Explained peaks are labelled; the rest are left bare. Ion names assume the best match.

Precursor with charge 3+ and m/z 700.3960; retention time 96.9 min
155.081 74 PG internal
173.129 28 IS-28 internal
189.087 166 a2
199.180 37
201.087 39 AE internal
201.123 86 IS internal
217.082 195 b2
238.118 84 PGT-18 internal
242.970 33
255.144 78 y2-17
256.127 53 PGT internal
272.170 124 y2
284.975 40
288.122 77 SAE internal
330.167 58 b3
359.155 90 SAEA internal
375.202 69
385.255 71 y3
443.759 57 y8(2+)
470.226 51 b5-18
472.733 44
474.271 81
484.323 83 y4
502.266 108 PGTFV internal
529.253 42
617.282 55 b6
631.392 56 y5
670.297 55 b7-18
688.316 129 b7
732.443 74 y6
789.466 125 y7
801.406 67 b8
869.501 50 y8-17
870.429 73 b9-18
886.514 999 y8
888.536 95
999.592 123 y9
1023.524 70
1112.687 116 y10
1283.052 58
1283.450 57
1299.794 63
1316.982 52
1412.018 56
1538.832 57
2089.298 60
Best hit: SEISAEAISVLLPGTFVLPR
Conf.: 99%
Molecular formula: C96H159N23O29
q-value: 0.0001
Protein's organism: Madurella mycetomatis

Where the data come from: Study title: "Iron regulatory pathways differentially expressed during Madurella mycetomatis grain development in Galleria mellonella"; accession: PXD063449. Source organism: Madurella mycetomatis. Mycelia grown 7 days in iron-deplete medium, ground in liquid nitrogen, SDS lysis, FASP tryptic digest; 250 ng peptides on Dionex RSLCnano with Q Exactive, 2 h 13 min gradient, Top15 DDA; Proteome Discoverer search. Sample conditions: strain: MM55; material: mycelia; treatment: iron limitation; time: 7 days; medium: iron-deplete yeast nitrogen base with glucose and glutamine, pH 6.5; extract: SDS lysate, FASP tryptic digest. Cleavage enzyme: trypsin. MS/MS on Q Exactive, fragmentation by HCD.